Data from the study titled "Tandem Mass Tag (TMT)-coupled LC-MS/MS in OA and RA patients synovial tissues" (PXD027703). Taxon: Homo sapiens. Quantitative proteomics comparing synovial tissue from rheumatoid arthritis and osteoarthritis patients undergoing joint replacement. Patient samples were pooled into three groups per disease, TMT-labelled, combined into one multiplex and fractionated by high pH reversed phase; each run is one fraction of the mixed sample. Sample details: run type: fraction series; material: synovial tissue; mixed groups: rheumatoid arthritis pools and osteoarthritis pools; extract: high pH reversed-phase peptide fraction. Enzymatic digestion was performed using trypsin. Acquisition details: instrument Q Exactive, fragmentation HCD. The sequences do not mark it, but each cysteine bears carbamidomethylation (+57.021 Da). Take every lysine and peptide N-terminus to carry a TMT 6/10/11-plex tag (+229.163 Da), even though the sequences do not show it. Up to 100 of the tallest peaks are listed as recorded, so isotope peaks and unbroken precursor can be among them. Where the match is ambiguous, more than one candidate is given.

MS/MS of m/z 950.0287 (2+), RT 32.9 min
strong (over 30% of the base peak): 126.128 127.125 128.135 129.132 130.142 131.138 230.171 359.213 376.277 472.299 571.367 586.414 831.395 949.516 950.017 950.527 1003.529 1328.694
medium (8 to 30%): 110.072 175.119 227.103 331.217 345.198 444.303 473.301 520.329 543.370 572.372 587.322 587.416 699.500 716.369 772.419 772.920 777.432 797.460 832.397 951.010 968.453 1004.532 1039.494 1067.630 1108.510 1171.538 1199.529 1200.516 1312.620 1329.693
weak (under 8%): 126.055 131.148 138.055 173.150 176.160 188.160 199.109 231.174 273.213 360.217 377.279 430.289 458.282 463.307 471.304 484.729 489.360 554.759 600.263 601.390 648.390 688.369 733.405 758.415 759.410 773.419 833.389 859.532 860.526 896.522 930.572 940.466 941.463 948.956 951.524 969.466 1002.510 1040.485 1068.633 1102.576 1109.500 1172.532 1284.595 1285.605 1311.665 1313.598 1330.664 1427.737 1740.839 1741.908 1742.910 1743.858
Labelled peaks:
y1 +K	376.277
y2 +S	463.307
y3 +G	520.329
y4 +Q	648.390
y5 +E	777.432
y7 +PE	1003.529
y8 +V	1102.576
y10 +PE	1328.694
y11 +V	1427.737
b1 +E	359.213
b2 +L	472.299
b3 +V	571.367
b5 +PE	797.460
b6 +V	896.522
y5-H2O	759.410
y10-NH3	1311.665
a1	331.217
a2	444.303
a3	543.370
tag ion	230.171
reporter ion	126.128
reporter ion	127.125
reporter ion	128.135
reporter ion	129.132
reporter ion	130.142
reporter ion	131.138
reporter ion	131.148
tag ion 13C	231.174
b1 13C	360.217
y1 13C	377.279
b2 13C	473.301
b3 13C	572.372
y7 13C	1004.532
y10 13C	1329.693
Peptide matches: {"ELVPEVPEEQGSK": "firm, 99%"}
Modified residues: only the fixed ones
Theoretical neutral mass: 1898.0403 Da
Precursor mass error: +1.4 ppm
Explained intensity: 59%
Backbone bonds with an ion: 10 of 12
Neutral mass: 1898.043 Da
Order taken from the database: P4-E5, P7-E8